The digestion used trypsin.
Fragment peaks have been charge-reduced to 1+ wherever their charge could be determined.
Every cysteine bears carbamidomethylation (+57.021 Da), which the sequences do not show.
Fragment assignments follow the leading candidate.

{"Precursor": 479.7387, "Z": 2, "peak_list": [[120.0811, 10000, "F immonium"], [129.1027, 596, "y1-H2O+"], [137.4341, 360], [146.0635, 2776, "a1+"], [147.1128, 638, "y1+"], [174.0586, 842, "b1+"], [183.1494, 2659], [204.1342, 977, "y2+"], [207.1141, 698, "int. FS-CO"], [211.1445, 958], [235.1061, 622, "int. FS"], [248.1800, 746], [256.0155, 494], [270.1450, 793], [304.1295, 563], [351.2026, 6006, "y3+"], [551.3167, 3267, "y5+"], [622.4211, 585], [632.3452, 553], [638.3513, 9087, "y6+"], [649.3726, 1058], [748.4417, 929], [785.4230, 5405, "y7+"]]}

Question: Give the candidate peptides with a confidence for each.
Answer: {"(ac)-MFSSIFGK": "99%"}